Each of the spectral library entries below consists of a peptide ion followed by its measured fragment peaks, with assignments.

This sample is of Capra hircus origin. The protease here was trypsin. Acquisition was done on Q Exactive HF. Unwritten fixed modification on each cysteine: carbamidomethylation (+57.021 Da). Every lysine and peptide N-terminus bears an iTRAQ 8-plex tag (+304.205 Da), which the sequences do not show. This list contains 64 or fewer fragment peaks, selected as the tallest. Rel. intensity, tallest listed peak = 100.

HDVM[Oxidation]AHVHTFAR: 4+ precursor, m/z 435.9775
110.071 100 immonium H
110.080 5
147.110 4
151.566 3
153.107 27
170.877 3
171.345 3
175.119 12 y1
181.618 21
187.108 5
209.102 5 internal AH
209.142 4
221.638 8 b1 2+
227.425 7
279.151 6 b2 2+
402.203 5 b4 2+
444.209 3
447.318 4
475.315 4
494.269 9 y4
518.355 10
546.357 5
557.296 3 b2
623.322 4
631.329 10 y5
730.397 6 y6
907.710 3
1585.950 4
Probability correct: 0.99

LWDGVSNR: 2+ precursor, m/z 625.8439
112.087 8 immonium R-NH3
129.102 3 internal GV-CO
130.065 4
139.086 5
141.091 8
141.104 3
143.107 4
145.101 9
147.109 13
149.116 4
157.096 4 internal GV
158.092 11 y1-NH3
159.091 8 immonium W
159.104 8
163.112 5
165.118 3
170.060 3
175.119 32 y1
201.183 17
202.082 6 internal SN
203.184 16
205.191 6
217.137 6
219.193 6
221.194 6
244.130 3 internal GVS
255.109 5
255.150 4
272.134 11 y2-NH3
289.162 5 y2
300.172 3
302.114 3 internal WD
304.225 11
305.208 9
342.144 9
359.176 11
376.194 8 y3
390.298 8 a1
418.293 29 b1
430.209 3
472.217 3
514.280 4
515.258 7 y5-NH3
532.284 100 y5
576.377 3 a2
604.375 3 b2
630.284 5 y6-NH3
647.310 18 y6
719.401 9 b3
776.421 11 b4
799.341 4
816.366 9 y7-NH3
833.391 30 y7
928.463 4
929.453 3
946.475 55
1030.497 4
1032.492 5
1086.566 4
1090.567 3
1102.560 3
1104.567 9
1108.577 9
1110.593 4
Probability correct: 0.99

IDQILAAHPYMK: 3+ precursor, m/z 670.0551
101.071 8 immonium Q
110.071 100 immonium H
136.076 11 immonium Y
139.087 5
141.093 9
143.105 6
145.100 10
145.912 5
147.109 9
157.097 4
159.104 6
163.111 7
171.409 4
171.465 5
171.484 5
175.120 9
191.105 5
201.182 23
203.185 14
205.190 6
219.192 12
221.195 15
227.407 7
227.438 16
233.130 13
235.118 7 internal HP
244.094 10
261.125 7
305.209 11 intact tag
331.194 5
357.175 6 internal DQI
364.170 5
380.175 4
387.735 6
390.308 4
418.295 33 b1
444.273 4
451.314 26 y1
470.251 4
533.320 19 b2
546.349 7
582.357 16 y2
661.382 46 b3
745.424 10 y3
746.457 11
774.462 32 b4
818.993 4
842.469 18 y4
887.545 12 b5
919.443 5
958.580 13 b6
1029.611 6 b7
1884.034 4
Probability correct: 0.99

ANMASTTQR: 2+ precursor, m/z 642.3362
101.071 8 immonium Q
104.053 10 immonium M
112.087 6 immonium R-NH3
139.087 6
141.093 6
143.108 5
145.101 8
147.110 10
157.097 5
158.093 14 y1-NH3
159.104 5
163.111 7
175.090 4
175.119 46 y1
201.182 20
203.184 22
205.190 15
219.192 9
221.195 5
223.201 5
227.409 6
227.438 8
230.114 8 internal TQ
246.092 5 internal NM
268.140 5
269.126 8
272.105 4
286.151 15 y2-NH3
303.177 8 y2
304.225 9
305.207 5
317.129 12 internal NMA
348.250 5 a1
352.159 4
376.246 24 b1
387.198 9 y3-NH3
404.223 7 y3
490.288 31 b2
505.275 6 y4
592.306 13 y5
593.332 7 a3
621.329 19 b3
663.339 23 y6
664.363 5
673.323 4
692.372 9 b4
761.384 5 b5-H2O
779.393 8 b5
794.383 14 y7
891.403 9 y8-NH3
908.423 32 y8
919.396 4
935.441 12
961.456 6
962.443 4
979.462 100
1063.479 8
1065.482 8
1119.538 7
1123.556 6
1135.559 17
1137.556 24
1141.560 30
1143.573 8
Probability correct: 0.99